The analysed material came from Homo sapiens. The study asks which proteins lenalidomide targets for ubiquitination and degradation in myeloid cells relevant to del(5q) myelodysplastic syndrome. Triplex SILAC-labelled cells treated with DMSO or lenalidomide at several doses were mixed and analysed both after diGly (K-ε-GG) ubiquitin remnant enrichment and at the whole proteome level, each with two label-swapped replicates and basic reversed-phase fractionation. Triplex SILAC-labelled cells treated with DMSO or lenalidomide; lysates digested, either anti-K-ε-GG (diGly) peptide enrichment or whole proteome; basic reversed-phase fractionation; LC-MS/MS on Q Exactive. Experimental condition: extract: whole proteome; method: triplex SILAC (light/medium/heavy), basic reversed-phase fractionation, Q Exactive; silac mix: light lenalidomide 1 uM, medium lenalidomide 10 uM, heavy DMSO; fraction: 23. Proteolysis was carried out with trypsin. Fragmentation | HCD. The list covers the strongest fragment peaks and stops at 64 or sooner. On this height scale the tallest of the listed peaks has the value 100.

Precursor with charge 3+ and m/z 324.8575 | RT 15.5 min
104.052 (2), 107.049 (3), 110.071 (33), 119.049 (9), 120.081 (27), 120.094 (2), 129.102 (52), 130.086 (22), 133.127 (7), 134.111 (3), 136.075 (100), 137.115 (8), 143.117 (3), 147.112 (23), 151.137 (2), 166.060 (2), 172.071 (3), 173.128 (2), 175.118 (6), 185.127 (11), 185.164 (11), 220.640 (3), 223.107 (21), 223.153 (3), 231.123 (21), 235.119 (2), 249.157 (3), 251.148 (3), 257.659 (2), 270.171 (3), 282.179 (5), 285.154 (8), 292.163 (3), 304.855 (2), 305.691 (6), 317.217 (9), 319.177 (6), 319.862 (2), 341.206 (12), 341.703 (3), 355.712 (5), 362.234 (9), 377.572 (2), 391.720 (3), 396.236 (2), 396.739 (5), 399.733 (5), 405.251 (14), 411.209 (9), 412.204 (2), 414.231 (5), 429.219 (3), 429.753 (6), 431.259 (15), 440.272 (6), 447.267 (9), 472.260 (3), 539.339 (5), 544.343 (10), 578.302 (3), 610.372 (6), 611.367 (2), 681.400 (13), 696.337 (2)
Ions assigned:
147.112,y1 +K
317.217,y3 +GL
431.259,y4 +N
544.343,y5 +I
681.400,y6 +H
341.206,y6++
405.251,y7++ +K
292.163,b2 +YK
429.219,b3 +H
129.102,y1-H2O
130.086,y1-NH3
414.231,y4-NH3
396.739,y7-NH3++
411.209,b3-H2O
696.337,b6-NH3
172.071,internal NG
223.153,internal HI-CO
251.148,internal HI
285.154,internal ING
110.071,imm(H)
136.075,imm(Y)
Proposed sequence: YKHINGLK
Est. probability: 99%
Mods: none | Elemental formula: C45H73N13O11 | Calculated monoisotopic mass: 971.5553 Da | Share of listed intensity explained: 58% | Bond coverage: 6 of 7 | Source protein: Zinc finger protein 609 (ZNF609, O15014) | Neutral mass: 971.551 Da